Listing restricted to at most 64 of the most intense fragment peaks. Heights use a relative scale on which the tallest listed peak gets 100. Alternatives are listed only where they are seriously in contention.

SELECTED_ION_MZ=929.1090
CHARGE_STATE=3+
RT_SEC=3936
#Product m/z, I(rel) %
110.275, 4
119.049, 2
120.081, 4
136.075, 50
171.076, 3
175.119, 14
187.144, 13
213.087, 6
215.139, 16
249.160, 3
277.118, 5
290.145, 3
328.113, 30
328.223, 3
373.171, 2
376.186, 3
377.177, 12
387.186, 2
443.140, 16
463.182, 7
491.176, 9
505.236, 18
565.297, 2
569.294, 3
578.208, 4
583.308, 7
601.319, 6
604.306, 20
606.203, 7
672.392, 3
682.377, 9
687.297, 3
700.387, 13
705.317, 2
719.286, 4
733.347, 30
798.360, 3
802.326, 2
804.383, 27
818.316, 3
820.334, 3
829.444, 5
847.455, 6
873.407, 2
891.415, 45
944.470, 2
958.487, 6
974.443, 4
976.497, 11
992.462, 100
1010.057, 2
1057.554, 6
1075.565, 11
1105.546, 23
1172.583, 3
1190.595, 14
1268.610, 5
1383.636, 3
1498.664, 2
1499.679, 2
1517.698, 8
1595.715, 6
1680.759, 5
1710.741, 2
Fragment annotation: 175.119 y1 | 290.145 y2 | 377.177 y3 | 505.236 y4 | 604.306 y5 | 733.347 y6 | 804.383 y7 | 891.415 y8 | 992.462 y9 | 1105.546 y10 | 1268.610 y11 | 1383.636 y12 | 1498.664 y13 | 1595.715 y14 | 798.360 y14^2 | 1710.741 y15 | 215.139 b2 | 328.223 b3 | 601.319 b6 | 700.387 b7 | 847.455 b8 | 976.497 b9 | 1075.565 b10 | 1190.595 b11 | 1517.698 b14 | 1680.759 b15 | 873.407 y8-H2O | 974.443 y9-H2O | 583.308 b6-H2O | 682.377 b7-H2O | 829.444 b8-H2O | 958.487 b9-H2O | 1057.554 b10-H2O | 1172.583 b11-H2O | 1499.679 b14-H2O | 187.144 a2 | 672.392 a7 | 213.087 int. DP | 277.118 int. FE | 328.113 int. DPD | 373.171 int. GSEV | 376.186 int. EVF | 387.186 int. LGSE | 443.140 int. DPDD | 491.176 int. PDDY | 120.081 F immonium | 136.075 Y immonium
Proposed sequence: TLLGSEVFEVDPDDYITSAEVQSDR
Confidence: confident
Lower-ranked matches: n/a
Modifications: none
Matched intensity: 91%
Cleavages seen: 21 of 24
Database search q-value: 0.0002
Precursor neutral mass: 2784.305 Da
Order not fixed by the main ion series: T1-L2, G4-E6

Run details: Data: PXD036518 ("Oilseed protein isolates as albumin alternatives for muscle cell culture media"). Recorded for this sample: organism: Brassica napus; material: rapeseed protein isolate; extract: alkaline extraction, acid precipitation, soluble at pH 7.2, ultrafiltration 3 kDa. Digestion: trypsin. Spectra were acquired by HCD fragmentation; the instrument was Orbitrap Exploris 480.